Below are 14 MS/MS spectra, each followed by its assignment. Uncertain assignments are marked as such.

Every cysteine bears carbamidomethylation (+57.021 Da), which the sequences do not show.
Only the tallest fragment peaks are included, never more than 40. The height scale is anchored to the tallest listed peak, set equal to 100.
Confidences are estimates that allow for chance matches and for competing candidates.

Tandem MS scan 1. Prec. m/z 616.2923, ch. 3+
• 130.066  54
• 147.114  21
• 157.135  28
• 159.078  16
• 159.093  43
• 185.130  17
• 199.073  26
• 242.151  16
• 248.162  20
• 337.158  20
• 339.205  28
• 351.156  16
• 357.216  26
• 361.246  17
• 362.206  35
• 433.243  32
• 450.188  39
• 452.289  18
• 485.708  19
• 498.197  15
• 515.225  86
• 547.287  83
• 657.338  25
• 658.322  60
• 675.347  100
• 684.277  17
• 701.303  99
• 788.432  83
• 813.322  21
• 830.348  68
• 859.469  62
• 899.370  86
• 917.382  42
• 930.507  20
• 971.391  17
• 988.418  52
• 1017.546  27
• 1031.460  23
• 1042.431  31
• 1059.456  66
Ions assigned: 147.114 (y(1)), 248.162 (y(2)), 362.206 (y(3)), 433.243 (y(4)), 547.287 (y(5)), 675.347 (y(6)), 788.432 (y(7)), 859.469 (y(8)), 930.507 (y(9)), 1017.546 (y(10)), 515.225 (b(4)), 701.303 (b(5)), 351.156 (b(5)^2), 830.348 (b(6)), 917.382 (b(7)), 988.418 (b(8)), 1059.456 (b(9)), 657.338 (y(6)-H2O), 658.322 (y(6)-NH3), 498.197 (b(4)-NH3), 684.277 (b(5)-NH3), 813.322 (b(6)-NH3), 899.370 (b(7)-H2O), 450.188 (b(7)-H2O^2), 971.391 (b(8)-NH3), 485.708 (b(8)-H2O^2), 1042.431 (b(9)-NH3), 1031.460 (a(9)), 157.135 (internal-AL-CO), 159.078 (internal-SA), 185.130 (internal-AL), 242.151 (internal-LQ), 159.093 (immonium W)
Suggested sequence: [+43.0058]-GREEWESAALQNANTK (strong, 90%)

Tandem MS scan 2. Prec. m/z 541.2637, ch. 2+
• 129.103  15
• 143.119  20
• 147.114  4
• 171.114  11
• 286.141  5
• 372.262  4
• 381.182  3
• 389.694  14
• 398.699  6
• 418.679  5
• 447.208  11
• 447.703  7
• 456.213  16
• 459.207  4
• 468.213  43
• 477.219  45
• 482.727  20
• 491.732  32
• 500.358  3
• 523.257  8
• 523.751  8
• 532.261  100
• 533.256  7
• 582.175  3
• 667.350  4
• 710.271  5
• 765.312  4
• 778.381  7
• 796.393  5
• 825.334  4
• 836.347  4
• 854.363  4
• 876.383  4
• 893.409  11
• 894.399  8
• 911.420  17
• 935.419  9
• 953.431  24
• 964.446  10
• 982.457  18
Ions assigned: 147.114 (y(1)), 372.262 (y(3)), 500.358 (y(4)), 667.350 (y(5)), 796.393 (y(6)), 398.699 (y(6)^2), 911.420 (y(7)), 456.213 (y(7)^2), 982.457 (y(8)), 491.732 (y(8)^2), 171.114 (b(2)), 286.141 (b(3)), 582.175 (b(5)), 710.271 (b(6)), 935.419 (b(8)), 468.213 (b(8)^2), 129.103 (y(1)-H2O), 778.381 (y(6)-H2O), 389.694 (y(6)-H2O^2), 893.409 (y(7)-H2O), 894.399 (y(7)-NH3), 447.208 (y(7)-H2O^2), 447.703 (y(7)-NH3^2), 964.446 (y(8)-H2O), 482.727 (y(8)-H2O^2), 459.207 (b(8)-H2O^2), 143.119 (a(2)), 532.261 (prec-H2O^2)
Suggested sequence: VADEEKPKK, carrying a calcium ion in place of two protons (+37.947 Da) at an undetermined site (strong, 90%)

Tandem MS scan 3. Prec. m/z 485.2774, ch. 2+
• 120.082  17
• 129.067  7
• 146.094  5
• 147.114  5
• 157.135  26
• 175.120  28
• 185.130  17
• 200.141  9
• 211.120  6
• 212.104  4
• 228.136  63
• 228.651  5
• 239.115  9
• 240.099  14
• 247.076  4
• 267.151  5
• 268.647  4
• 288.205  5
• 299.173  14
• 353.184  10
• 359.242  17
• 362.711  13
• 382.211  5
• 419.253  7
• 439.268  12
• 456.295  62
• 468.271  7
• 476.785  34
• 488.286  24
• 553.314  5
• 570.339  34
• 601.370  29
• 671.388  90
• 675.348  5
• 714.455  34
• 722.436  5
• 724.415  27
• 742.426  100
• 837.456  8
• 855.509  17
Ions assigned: 175.120 (y(1)), 288.205 (y(2)), 359.242 (y(3)), 456.295 (y(4)), 228.651 (y(4)^2), 570.339 (y(5)), 671.388 (y(6)), 742.426 (y(7)), 855.509 (y(8)), 228.136 (b(2)), 299.173 (b(3)), 439.268 (y(4)-NH3), 553.314 (y(5)-NH3), 724.415 (y(7)-H2O), 362.711 (y(7)-H2O^2), 419.253 (y(8)-H2O^2), 382.211 (b(4)-H2O), 200.141 (a(2)), 157.135 (internal-LA-CO), 185.130 (internal-LA), 212.104 (internal-NP)
Suggested sequence: [+43.0058]-ALATNPALR (strong, 90%)

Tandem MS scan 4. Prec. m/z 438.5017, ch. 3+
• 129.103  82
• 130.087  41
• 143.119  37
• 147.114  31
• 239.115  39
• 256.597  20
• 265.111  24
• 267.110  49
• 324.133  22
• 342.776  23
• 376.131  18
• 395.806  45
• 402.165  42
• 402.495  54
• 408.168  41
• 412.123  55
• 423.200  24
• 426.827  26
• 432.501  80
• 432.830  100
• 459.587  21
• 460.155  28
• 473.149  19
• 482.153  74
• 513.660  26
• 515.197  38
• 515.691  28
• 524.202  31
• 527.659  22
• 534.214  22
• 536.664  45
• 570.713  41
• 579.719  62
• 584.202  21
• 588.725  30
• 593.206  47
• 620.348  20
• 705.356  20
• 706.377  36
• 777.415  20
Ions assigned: 147.114 (y(1)), 524.202 (y(9)^2), 588.725 (y(10)^2), 267.110 (b(2)), 324.133 (b(3)), 423.200 (b(4)), 412.123 (b(7)^2), 527.659 (b(9)^2), 584.202 (b(10)^2), 129.103 (y(1)-H2O), 130.087 (y(1)-NH3), 515.197 (y(9)-H2O^2), 515.691 (y(9)-NH3^2), 579.719 (y(10)-H2O^2), 239.115 (a(2)), 432.501 (prec-H2O^3), 432.830 (prec-NH3^3)
Suggested sequence: HEGVSCDACLK + a calcium ion in place of two protons (+37.947 Da) (site open) (strong, 90%)

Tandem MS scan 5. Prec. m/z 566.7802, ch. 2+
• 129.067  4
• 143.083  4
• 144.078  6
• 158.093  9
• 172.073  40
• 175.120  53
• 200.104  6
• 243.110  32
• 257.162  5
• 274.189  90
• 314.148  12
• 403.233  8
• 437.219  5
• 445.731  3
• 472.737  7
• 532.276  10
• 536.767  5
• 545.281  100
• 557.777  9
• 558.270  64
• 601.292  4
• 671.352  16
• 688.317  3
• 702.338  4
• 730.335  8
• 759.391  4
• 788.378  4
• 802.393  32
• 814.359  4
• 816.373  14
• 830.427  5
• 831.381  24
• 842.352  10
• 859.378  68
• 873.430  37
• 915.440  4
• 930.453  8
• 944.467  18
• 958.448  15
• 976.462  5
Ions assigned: 175.120 (y(1)), 274.189 (y(2)), 403.233 (y(3)), 532.276 (y(4)), 445.731 (y(7)^2), 172.073 (b(2)), 243.110 (b(3)), 314.148 (b(4)), 601.292 (b(6)), 730.335 (b(7)), 859.378 (b(8)), 958.448 (b(9)), 158.093 (y(1)-NH3), 257.162 (y(2)-NH3), 671.352 (y(5)-NH3), 802.393 (y(6)-NH3), 873.430 (y(7)-NH3), 437.219 (y(7)-NH3^2), 944.467 (y(8)-NH3), 472.737 (y(8)-NH3^2), 842.352 (b(8)-NH3), 144.078 (a(2)), 702.338 (a(7)), 831.381 (a(8)), 930.453 (a(9)), 557.777 (prec-H2O^2), 558.270 (prec-NH3^2), 143.083 (internal-AA)
Suggested sequence: [+43.0058]-GAAAMREEVR (strong, 90%)

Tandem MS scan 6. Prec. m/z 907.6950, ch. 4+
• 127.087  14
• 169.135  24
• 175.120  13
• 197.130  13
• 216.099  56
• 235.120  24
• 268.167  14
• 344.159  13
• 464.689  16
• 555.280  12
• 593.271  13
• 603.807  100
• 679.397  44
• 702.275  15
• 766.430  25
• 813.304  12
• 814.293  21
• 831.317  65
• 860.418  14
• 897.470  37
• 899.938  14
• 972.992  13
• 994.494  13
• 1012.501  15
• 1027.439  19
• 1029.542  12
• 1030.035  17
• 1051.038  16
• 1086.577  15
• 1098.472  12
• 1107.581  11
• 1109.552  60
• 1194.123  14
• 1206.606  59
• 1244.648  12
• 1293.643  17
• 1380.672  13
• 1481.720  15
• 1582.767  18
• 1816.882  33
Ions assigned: 175.120 (y(1)), 679.397 (y(5)), 766.430 (y(6)), 897.470 (y(7)), 1012.501 (y(8)), 1109.552 (y(9)), 555.280 (y(9)^2), 1206.606 (y(10)), 603.807 (y(10)^2), 1293.643 (y(11)), 1380.672 (y(12)), 1481.720 (y(13)), 1582.767 (y(14)), 860.418 (y(15)^2), 1816.882 (y(16)), 994.494 (y(17)^2), 1051.038 (y(18)^2), 1107.581 (y(19)^2), 216.099 (b(2)), 344.159 (b(3)), 702.275 (b(6)), 831.317 (b(7)), 1027.439 (b(9)), 1098.472 (b(10)), 899.938 (y(16)-H2O^2), 813.304 (b(7)-H2O), 814.293 (b(7)-NH3), 169.135 (internal-PV-CO), 197.130 (internal-PV), 235.120 (internal-PH), 268.167 (internal-PVA)
Suggested sequence: SQQNDEEPVATSQLLK[+43.0058]PHTTSSPPDMSPFFLR (strong, 90%)

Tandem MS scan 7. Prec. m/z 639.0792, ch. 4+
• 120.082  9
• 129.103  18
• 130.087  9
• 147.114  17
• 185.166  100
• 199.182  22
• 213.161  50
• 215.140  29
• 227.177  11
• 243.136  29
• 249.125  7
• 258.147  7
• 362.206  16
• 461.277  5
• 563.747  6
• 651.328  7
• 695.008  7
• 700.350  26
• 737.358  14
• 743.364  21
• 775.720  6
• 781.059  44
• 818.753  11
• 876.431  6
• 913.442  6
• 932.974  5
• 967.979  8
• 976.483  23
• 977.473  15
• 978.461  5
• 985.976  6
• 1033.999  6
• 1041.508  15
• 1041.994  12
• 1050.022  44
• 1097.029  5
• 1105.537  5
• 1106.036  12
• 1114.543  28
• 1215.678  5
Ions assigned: 147.114 (y(1)), 362.206 (y(3)), 461.277 (y(4)), 563.747 (y(10)^2), 876.431 (y(15)^2), 932.974 (y(16)^2), 976.483 (y(17)^2), 651.328 (y(17)^3), 1050.022 (y(18)^2), 700.350 (y(18)^3), 1114.543 (y(19)^2), 743.364 (y(19)^3), 781.059 (y(20)^3), 818.753 (y(21)^3), 213.161 (b(2)), 129.103 (y(1)-H2O), 130.087 (y(1)-NH3), 258.147 (y(2)-NH3), 967.979 (y(17)-NH3^2), 1041.508 (y(18)-NH3^2), 1105.537 (y(19)-H2O^2), 1106.036 (y(19)-NH3^2), 185.166 (a(2)), 199.182 (internal-LI-CO), 215.140 (internal-IE-CO), 227.177 (internal-LI), 243.136 (internal-IE), 120.082 (immonium F)
Suggested sequence: VLIEFSLLRLENPDEACAVSQK + a sodium ion in place of a proton (+21.982 Da) (site open) (strong, 90%)

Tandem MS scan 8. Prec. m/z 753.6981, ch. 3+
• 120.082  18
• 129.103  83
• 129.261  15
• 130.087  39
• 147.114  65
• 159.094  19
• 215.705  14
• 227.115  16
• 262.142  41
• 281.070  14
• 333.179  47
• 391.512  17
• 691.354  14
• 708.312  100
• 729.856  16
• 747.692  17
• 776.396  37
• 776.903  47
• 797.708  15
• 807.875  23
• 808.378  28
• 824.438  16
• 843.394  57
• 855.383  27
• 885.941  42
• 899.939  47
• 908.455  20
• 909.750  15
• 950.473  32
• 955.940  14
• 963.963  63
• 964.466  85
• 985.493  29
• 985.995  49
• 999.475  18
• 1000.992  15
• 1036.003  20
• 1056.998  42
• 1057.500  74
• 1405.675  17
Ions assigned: 147.114 (y(1)), 262.142 (y(2)), 333.179 (y(3)), 776.396 (y(13)^2), 708.312 (b(5)), 855.383 (b(6)), 807.875 (b(12)^2), 843.394 (b(13)^2), 899.939 (b(14)^2), 963.963 (b(15)^2), 999.475 (b(16)^2), 1056.998 (b(17)^2), 129.103 (y(1)-H2O), 130.087 (y(1)-NH3), 227.115 (b(2)-NH3), 747.692 (prec-H2O^3), 120.082 (immonium F), 159.094 (immonium W), 776.903 (y(13)^2 M+1), 808.378 (b(12)^2 M+1), 964.466 (b(15)^2 M+1), 1057.500 (b(17)^2 M+1)
Suggested sequence: SRW[+15.9949]FDFPFTREEALQADK (weak, 40%)

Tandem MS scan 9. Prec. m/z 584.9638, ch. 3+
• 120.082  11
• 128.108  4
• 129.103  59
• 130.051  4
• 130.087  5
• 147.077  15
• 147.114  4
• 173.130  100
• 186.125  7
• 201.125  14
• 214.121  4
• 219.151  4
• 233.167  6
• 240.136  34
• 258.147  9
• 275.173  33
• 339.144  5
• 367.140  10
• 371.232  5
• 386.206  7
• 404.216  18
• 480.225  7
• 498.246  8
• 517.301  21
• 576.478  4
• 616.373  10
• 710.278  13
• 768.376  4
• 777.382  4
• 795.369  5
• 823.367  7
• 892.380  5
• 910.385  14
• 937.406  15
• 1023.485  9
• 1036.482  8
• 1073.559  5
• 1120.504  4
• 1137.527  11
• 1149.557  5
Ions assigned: 147.077 (y(1)), 275.173 (y(2)), 404.216 (y(3)), 517.301 (y(4)), 616.373 (y(5)), 1073.559 (y(9)), 201.125 (b(2)), 795.369 (b(7)), 1023.485 (b(9)), 1137.527 (b(10)), 130.051 (y(1)-NH3), 258.147 (y(2)-NH3), 386.206 (y(3)-H2O), 768.376 (y(13)-NH3^2), 892.380 (b(8)-H2O), 1120.504 (b(10)-NH3), 173.130 (a(2)), 186.125 (internal-NV-CO), 214.121 (internal-NV), 367.140 (internal-NN[+0.9840]H), 371.232 (internal-LEK), 480.225 (internal-LNN[+0.9840]H)
Suggested sequence: SLNN[+0.9840]HLDDLNVLEKQ (weak, 50%); else SLN[+0.9840]NHLDDLNVLEKQ (weak, 45%)
Positional isomers that this scan does not fully resolve.

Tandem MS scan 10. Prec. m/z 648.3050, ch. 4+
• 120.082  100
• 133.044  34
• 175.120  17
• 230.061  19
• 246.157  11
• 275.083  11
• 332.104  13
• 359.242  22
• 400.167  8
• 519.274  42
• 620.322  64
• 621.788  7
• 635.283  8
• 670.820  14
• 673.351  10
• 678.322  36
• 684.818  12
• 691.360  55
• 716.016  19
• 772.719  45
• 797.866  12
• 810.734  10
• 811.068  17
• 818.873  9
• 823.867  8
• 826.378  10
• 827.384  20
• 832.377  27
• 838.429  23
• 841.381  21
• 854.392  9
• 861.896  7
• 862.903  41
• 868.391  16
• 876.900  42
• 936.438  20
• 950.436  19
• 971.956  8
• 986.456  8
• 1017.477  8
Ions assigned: nothing assigned
Suggested sequence: unassigned

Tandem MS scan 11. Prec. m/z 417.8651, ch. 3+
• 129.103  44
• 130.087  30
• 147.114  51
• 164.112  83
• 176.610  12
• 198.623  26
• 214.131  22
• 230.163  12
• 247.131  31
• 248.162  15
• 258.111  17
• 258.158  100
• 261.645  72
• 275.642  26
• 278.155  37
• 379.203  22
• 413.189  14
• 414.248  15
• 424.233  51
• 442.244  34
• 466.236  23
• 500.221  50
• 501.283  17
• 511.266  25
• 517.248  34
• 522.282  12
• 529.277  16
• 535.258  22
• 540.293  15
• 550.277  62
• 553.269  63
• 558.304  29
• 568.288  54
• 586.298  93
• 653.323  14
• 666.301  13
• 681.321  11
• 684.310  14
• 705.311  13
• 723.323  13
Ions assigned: 147.114 (y(1)), 278.155 (y(2)), 379.203 (y(3)), 466.236 (y(4)), 535.258 (y(5)), 666.301 (y(6)), 723.323 (y(7)), 258.158 (b(2)), 442.244 (b(4)), 529.277 (b(5)), 586.298 (b(6)), 129.103 (y(1)-H2O), 130.087 (y(1)-NH3), 517.248 (y(5)-H2O), 705.311 (y(7)-H2O), 424.233 (b(4)-H2O), 511.266 (b(5)-H2O), 568.288 (b(6)-H2O), 230.163 (a(2)), 414.248 (a(4)), 501.283 (a(5)), 558.304 (a(6)), 258.111 (internal-S[-18.0106]ST)
Suggested sequence: RTPSSGMS[-18.0106]STMK (moderate, 70%)

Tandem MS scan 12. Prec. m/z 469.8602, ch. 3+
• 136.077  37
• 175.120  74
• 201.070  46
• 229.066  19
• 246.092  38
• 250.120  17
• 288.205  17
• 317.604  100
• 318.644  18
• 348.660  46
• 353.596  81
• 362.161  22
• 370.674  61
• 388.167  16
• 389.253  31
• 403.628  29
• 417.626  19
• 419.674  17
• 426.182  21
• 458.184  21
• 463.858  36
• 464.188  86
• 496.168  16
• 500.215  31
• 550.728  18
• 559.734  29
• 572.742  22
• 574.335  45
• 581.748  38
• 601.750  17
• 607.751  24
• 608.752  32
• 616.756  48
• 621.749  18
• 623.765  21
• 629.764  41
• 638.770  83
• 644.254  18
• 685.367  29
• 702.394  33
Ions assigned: 175.120 (y(1)), 288.205 (y(2)), 389.253 (y(3)), 574.335 (y(5)), 702.394 (y(6)), 500.215 (y(9)^2), 581.748 (y(10)^2), 388.167 (y(10)^3), 638.770 (y(11)^2), 426.182 (y(11)^3), 246.092 (b(2)), 685.367 (y(6)-NH3), 419.674 (y(7)-NH3^2), 572.742 (y(10)-H2O^2), 629.764 (y(11)-H2O^2), 229.066 (b(2)-NH3), 463.858 (prec-H2O^3), 464.188 (prec-NH3^3), 136.077 (immonium Y)
Suggested sequence: MNYSGDQGQTIR + a calcium ion in place of two protons (+37.947 Da) (site open) (strong, 90%)

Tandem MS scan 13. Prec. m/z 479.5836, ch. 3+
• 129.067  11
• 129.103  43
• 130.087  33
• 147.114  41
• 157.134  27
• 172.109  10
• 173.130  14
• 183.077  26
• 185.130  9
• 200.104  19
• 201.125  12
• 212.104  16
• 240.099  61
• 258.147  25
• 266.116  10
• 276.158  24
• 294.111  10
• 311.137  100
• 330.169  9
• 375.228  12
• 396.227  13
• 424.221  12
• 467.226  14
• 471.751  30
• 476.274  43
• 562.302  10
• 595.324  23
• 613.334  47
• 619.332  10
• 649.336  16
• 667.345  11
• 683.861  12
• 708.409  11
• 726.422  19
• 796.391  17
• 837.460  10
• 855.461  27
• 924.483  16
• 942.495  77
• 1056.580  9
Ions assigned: 147.114 (y(1)), 276.158 (y(2)), 375.228 (y(3)), 476.274 (y(4)), 613.334 (y(5)), 726.422 (y(6)), 855.461 (y(7)), 942.495 (y(8)), 471.751 (y(8)^2), 619.332 (y(11)^2), 200.104 (b(2)), 311.137 (b(3)), 129.103 (y(1)-H2O), 130.087 (y(1)-NH3), 258.147 (y(2)-H2O), 595.324 (y(5)-H2O), 708.409 (y(6)-H2O), 924.483 (y(8)-H2O), 183.077 (b(2)-NH3), 294.111 (b(3)-NH3), 172.109 (a(2)), 157.134 (internal-AL-CO), 173.130 (internal-LS-CO), 185.130 (internal-AL), 201.125 (internal-LS), 212.104 (internal-QQ[-17.0265]-CO), 240.099 (internal-QQ[-17.0265]), 330.169 (internal-LSE), 424.221 (internal-QQ[-17.0265]AL), 467.226 (internal-SELH)
Suggested sequence: AQQ[-17.0265]ALSELHTVEK (moderate, 75%)

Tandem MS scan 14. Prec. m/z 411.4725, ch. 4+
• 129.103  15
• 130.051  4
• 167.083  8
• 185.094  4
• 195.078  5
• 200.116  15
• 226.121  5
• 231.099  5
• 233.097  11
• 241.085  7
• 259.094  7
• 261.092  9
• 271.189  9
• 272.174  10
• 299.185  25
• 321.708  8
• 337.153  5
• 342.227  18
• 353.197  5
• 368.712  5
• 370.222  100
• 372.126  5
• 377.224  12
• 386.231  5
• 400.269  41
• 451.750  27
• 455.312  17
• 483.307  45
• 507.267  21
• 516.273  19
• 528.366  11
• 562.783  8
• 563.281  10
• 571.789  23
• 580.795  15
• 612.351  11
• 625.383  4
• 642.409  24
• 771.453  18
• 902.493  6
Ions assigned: 400.269 (y(3)), 528.366 (y(4)), 642.409 (y(5)), 321.708 (y(5)^2), 771.453 (y(6)), 386.231 (y(6)^2), 902.493 (y(7)), 451.750 (y(7)^2), 516.273 (y(8)^2), 580.795 (y(9)^2), 200.116 (b(1)), 299.185 (b(2)), 370.222 (b(3)), 483.307 (b(4)), 612.351 (b(5)), 129.103 (y(1)-H2O), 625.383 (y(5)-NH3), 377.224 (y(6)-H2O^2), 507.267 (y(8)-H2O^2), 571.789 (y(9)-H2O^2), 353.197 (b(3)-NH3), 271.189 (a(2)), 342.227 (a(3)), 455.312 (a(4)), 231.099 (internal-EE-CO), 233.097 (internal-EM-CO), 241.085 (internal-EE-H2O), 259.094 (internal-EE), 261.092 (internal-EM)
Suggested sequence: [+43.0058]-RVALEEMENKPRK (strong, 85%)

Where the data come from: The protein sample was treated with trypsin for digestion. Which instrument and fragmentation? Orbitrap Exploris 480 and HCD.